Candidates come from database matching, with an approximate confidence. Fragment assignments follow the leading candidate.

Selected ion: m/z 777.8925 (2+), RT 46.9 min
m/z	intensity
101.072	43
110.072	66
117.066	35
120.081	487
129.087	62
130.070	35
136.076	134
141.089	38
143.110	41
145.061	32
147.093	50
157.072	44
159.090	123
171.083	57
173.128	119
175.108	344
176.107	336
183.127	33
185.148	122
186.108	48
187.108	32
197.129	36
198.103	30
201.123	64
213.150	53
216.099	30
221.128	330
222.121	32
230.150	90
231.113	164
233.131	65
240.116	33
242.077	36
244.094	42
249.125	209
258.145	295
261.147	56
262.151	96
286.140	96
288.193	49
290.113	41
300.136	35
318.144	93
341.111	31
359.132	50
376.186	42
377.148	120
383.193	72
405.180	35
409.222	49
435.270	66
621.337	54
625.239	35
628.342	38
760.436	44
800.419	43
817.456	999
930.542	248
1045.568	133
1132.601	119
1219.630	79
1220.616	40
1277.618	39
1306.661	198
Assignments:
* 120.081 = imm. F
* 197.129 = int. PV
* 221.128 = a2
* 231.113 = b2-H2O
* 249.125 = b2
* 258.145 = int. VE[+57.0215]-CO
* 286.140 = int. VE[+57.0215]
* 318.144 = b3-H2O
* 383.193 = int. PVE[+57.0215]
* 405.180 = b4-H2O
* 435.270 = y3
* 621.337 = y4
* 625.239 = b6
* 817.456 = y6
* 930.542 = y7
* 1045.568 = y8
* 1132.601 = y9
* 1219.630 = y10
* 1306.661 = y11
Candidate sequences:
#1 FTSSSDIPVE[+57.0215]FIR	good, 90%
Mods: carbamidomethylation on E10
Formula: C70H107N17O23
Monoisotopic mass: 1553.7726 Da
Source protein: Protein C3orf33 (C3orf33, Q6P1S2)
Measured neutral mass: 1553.770 Da

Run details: Sample origin: Homo sapiens. The study maps the protein interaction partners of the poorly characterised human protein C3orf33. U2OS cells stably expressing C3orf33 with an N-terminal or C-terminal 3xFlag tag were used for anti-Flag affinity purification followed by mass spectrometry. Sample details: strain: U2OS; material: cells; genotype: stable expression of 3xFlag-tagged C3orf33; treatment: anti-Flag affinity purification; medium: DMEM high glucose with 10% FBS; extract: anti-Flag bead eluate (3xFlag peptide competition). Enzyme used for proteolysis: trypsin. The data come from Q Exactive.